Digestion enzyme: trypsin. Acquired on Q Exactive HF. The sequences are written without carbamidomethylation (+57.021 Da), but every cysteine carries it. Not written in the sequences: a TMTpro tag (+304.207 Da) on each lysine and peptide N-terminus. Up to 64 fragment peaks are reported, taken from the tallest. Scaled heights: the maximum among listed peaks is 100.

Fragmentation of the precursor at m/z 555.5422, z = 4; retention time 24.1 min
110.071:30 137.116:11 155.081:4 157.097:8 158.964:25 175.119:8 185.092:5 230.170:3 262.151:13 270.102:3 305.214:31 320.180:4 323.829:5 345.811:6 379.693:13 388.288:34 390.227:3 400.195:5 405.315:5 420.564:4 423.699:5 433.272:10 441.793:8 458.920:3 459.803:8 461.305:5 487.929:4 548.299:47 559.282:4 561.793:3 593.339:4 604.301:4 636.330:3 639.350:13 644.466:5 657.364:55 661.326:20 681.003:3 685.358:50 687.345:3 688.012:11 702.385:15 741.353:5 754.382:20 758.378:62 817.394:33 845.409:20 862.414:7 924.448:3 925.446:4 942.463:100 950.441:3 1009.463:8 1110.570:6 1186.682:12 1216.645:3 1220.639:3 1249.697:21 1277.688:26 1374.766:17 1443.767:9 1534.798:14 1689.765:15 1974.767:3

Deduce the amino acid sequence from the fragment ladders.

Converting the precursor at m/z 555.5422 (4+) to neutral mass gives 2218.140 Da.

y series (read from the C-terminus; start 19.018, water plus a proton):
y1 175.119: +156.101 = R
y2 262.151: +87.032 = S
y? 604.301: +342.150 = an unresolved gap
y? 661.326: +57.025 = G
y? 758.378: +97.052 = P
y? 845.409: +87.031 = S
y? 942.463: +97.054 = P
y? 1534.798: +592.335 = a mass that would fit C(+57.02) + K(+304.21)
The last y ion falls 684.35 short of MH+, which corresponds to an unresolved gap

In the b series, reading runs from the N-terminus and begins at a proton (1.007):
b1 433.272: +432.265 = Q with the terminal +304.21
b2 548.299: +115.027 = D
b3 685.358: +137.059 = H
b5 1277.688: +592.330 = a mass that would fit C(+57.02) + K(+304.21)

What the steps support is QDH<592.330>PSPG<342.150>SR; they leave the rest open.

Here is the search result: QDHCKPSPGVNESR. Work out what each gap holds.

The gap of 592.330 is C[Carbamidomethyl]K[TMTpro], calculated 592.333.
The gap of 342.150 is VNE, calculated 342.154.
Total: 2218.141 Da calculated, 2218.140 Da from the precursor.

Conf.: 99%
Interpreted peaks:
- 175.119: y1+ +R
- 262.151: y2+ +S
- 604.301: y5+ +VNE
- 661.326: y6+ +G
- 758.378: y7+ +P
- 379.693: y7++
- 845.409: y8+ +S
- 942.463: y9+ +P
- 1534.798: y11+ +CK
- 433.272: b1+ +Q
- 548.299: b2+ +D
- 685.358: b3+ +H
- 1277.688: b5+ +CK
- 639.350: b5++
- 458.920: b6+++ +P
- 487.929: b7+++ +S
- 741.353: y7-NH3+
- 924.448: y9-H2O+
- 1443.767: b7-H2O+
- 657.364: a3+
- 1249.697: a5+
- 155.081: internal PG
- 157.097: internal GV
- 185.092: internal PS
- 593.339: internal CK
- 110.071: imm H
- 305.214: tag ion